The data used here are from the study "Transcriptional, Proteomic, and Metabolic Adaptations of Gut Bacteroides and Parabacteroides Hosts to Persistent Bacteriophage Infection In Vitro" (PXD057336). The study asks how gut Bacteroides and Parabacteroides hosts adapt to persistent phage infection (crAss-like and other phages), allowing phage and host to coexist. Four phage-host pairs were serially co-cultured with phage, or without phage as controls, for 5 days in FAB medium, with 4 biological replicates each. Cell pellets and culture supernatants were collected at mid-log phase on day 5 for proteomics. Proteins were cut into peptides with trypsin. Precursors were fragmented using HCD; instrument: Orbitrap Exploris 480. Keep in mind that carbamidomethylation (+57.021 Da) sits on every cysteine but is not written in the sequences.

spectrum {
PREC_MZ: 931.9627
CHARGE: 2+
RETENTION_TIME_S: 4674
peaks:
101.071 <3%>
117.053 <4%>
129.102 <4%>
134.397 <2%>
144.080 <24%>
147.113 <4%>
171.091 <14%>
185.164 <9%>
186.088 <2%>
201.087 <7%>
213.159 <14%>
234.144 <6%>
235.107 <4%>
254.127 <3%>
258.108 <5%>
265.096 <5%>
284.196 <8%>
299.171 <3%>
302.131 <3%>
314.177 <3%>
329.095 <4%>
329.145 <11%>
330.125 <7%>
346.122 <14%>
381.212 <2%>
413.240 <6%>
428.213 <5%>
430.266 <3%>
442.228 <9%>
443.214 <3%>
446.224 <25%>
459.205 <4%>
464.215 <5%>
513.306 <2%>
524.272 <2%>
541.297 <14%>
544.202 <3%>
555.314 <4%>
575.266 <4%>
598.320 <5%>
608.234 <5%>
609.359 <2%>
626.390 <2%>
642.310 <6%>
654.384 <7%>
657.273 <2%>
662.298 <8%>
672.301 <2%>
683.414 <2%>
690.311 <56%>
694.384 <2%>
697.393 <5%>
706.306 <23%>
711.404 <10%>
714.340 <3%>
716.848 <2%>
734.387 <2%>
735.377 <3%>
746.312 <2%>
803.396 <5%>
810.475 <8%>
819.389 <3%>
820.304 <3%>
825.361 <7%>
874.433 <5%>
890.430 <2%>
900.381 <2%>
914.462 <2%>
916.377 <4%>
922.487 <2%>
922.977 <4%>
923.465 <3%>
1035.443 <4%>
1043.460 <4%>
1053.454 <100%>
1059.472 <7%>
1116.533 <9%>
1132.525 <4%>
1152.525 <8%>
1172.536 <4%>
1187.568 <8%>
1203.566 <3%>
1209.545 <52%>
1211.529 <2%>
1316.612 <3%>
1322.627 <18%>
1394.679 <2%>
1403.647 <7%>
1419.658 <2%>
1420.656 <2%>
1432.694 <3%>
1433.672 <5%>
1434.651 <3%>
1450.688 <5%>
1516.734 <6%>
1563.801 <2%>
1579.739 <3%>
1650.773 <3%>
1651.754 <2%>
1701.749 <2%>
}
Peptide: VLAEQIGVPMYSEPDSK
Est. probability: 0.99
Modified residues: none; Molecular formula: C82H131N19O28S; Mass error: -1.2 ppm; Bonds covered: 13 of 16; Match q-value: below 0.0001; Organism: Bacteroides intestinalis; Measured neutral mass: 1861.911 Da; Stretches of unproven order: V1-L2, P9-M10, P14-D15
Peak annotations: 101.071 [immonium Q], 129.102 [y1-18], 147.113 [y1], 185.164 [a2], 201.087 [AE internal], 213.159 [b2], 234.144 [y2], 258.108 [EQ internal], 284.196 [b3], 299.171 [QIG internal], 329.145 [AEQ internal], 413.240 [b4], 428.213 [y4-18], 442.228 [LAEQ internal], 446.224 [y4], 513.306 [a5], 524.272 [b5-17], 541.297 [b5], 575.266 [y5], 608.234 [PMYSE internal], 626.390 [a6], 654.384 [b6], 662.298 [y6], 711.404 [b7], 716.848 [y13-18^2+], 810.475 [b8], 825.361 [y7], 1035.443 [y9-18], 1053.454 [y9], 1152.525 [y10], 1209.545 [y11], 1322.627 [y12], 1433.672 [y13-17], 1450.688 [y13], 1579.739 [y14], 1650.773 [y15]